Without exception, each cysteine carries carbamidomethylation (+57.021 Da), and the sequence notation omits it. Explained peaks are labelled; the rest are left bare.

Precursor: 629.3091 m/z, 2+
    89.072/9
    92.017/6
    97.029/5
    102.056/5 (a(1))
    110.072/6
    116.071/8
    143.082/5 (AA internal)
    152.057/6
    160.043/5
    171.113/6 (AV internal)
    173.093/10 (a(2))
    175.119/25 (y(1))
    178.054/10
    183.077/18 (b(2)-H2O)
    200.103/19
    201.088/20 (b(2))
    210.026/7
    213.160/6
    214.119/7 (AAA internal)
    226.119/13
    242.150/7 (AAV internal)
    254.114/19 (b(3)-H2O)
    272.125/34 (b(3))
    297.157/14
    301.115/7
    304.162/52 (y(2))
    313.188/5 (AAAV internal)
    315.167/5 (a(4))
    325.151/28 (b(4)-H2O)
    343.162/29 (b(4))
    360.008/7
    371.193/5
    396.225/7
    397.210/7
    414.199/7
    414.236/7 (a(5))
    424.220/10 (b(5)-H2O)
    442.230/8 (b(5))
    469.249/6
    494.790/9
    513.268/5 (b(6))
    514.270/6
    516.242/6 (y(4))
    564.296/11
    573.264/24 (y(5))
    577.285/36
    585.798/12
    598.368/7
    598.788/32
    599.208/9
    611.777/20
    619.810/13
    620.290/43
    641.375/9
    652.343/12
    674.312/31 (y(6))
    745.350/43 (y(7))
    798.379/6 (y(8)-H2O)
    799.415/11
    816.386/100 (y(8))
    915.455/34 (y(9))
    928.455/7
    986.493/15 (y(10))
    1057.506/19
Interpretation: EAAAVAATGPDER
Certainty: 99%
Runners-up: nothing close
Formula: C51H84N16O21; Theoretical neutral mass: 1256.5997 Da; Precursor error: +3.1 ppm; Matched intensity: 58%; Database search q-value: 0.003; Termini: one end was not made by the enzyme

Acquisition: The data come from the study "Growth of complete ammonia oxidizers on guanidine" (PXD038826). Biological source: Candidatus Nitrospira inopinata. Digested with trypsin. Acquisition: HCD on Q Exactive HF.